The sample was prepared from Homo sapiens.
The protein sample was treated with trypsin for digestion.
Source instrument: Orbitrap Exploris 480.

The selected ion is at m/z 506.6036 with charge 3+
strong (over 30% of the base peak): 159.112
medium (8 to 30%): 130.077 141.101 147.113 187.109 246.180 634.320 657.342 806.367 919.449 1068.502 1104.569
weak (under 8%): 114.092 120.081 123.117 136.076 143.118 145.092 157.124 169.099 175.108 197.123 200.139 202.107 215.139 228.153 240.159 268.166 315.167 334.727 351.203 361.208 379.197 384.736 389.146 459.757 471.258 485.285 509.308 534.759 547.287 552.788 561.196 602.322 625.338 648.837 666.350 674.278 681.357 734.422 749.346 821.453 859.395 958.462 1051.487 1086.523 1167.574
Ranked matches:
- SVQVK[Carbamidomethyl]LGDSWDVK 90%
Explained intensity: 66%
Backbone bonds with an ion: 11 of 12
From protein: Pancreatic adenocarcinoma up-regulated factor (ZG16B, Q96DA0)
Protein positions: 52-64
Organism: Homo sapiens
Order not fixed by the main ion series: S1-V2
Peak assignments: 159.112 = a2, 657.342 = y11-H2O²⁺, 246.180 = y2, 806.367 = y7, 919.449 = y8, 147.113 = y1, 187.109 = b2, 634.320 = y5, 1104.569 = y9, 552.788 = y9²⁺, 169.099 = b2-H2O, 602.322 = y10²⁺, 361.208 = y3, 389.146 = int(DSW), 749.346 = y6, 315.167 = b3, 547.287 = y4, 666.350 = y11²⁺, 471.258 = int(K[Carbamidomethyl]LGD)